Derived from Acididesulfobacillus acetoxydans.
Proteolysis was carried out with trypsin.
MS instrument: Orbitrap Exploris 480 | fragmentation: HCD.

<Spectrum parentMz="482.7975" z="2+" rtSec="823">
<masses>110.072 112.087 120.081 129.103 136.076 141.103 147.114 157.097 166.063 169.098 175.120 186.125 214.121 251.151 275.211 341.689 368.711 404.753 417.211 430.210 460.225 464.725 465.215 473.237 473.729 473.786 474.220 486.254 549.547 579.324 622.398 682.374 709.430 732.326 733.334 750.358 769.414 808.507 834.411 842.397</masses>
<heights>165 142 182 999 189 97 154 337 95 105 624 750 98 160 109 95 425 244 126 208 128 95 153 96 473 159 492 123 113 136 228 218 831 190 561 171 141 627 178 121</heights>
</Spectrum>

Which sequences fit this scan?
GVVSFTVKK - 0.99

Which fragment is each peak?
147.114 is y1 +K, 275.211 is y2 +K, 622.398 is y5 +FTV, 709.430 is y6 +S, 808.507 is y7 +V, 404.753 is y7++, 157.097 is b2 +GV, 129.103 is a2, 473.786 is parent-H2O++, 120.081 is imm F